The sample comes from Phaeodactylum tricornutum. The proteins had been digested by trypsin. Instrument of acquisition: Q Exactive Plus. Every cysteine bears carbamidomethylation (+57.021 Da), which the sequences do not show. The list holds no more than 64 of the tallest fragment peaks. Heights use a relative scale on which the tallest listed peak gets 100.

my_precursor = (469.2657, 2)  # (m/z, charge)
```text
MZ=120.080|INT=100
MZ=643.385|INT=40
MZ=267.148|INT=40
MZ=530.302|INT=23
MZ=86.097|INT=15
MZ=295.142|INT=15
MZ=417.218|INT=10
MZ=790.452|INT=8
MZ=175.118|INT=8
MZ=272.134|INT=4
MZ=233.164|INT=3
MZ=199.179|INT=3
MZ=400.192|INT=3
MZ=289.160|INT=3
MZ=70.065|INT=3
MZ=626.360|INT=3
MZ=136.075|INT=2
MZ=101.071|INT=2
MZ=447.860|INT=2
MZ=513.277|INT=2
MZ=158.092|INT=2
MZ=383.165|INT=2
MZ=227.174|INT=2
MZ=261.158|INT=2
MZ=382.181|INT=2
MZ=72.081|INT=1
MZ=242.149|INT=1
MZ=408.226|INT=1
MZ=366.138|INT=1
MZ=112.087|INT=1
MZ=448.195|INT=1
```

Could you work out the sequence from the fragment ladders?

The precursor m/z of 469.2657 at charge 2+ translates to a neutral mass of 936.517 Da.

y ladder from the C-terminus, baseline water + proton = 19.018:
y1 175.118: +156.100 = R
y2 289.160: +114.042 = N
y3 417.218: +128.058 = Q
y4 530.302: +113.084 = L/I
y5 643.385: +113.083 = L/I
y6 790.452: +147.067 = F
MH+ - last y ion: 147.07 = F

For the b series, read from the N-terminus and start from a proton (1.007):
b2 295.142: +294.135 = tentatively F + F
b3 408.226: +113.084 = L/I

Spectrum assigned to FFLLQNR (calc. 936.518 Da). The steps do not tell L from I, so the letters chosen there are not shown by the ladders.

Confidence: near certain
Matched peaks: 86.097 is imm L/I; 101.071 is imm Q; 112.087 is imm R-NH3; 120.080 is imm F; 158.092 is y1-NH3; 175.118 is y1; 199.179 is int(LL-CO); 227.174 is int(LL); 233.164 is int(FL-CO); 242.149 is int(LQ); 261.158 is int(FL); 267.148 is a2; 272.134 is y2-NH3; 289.160 is y2; 295.142 is b2; 400.192 is y3-NH3; 408.226 is b3; 417.218 is y3; 513.277 is y4-NH3; 530.302 is y4; 626.360 is y5-NH3; 643.385 is y5; 790.452 is y6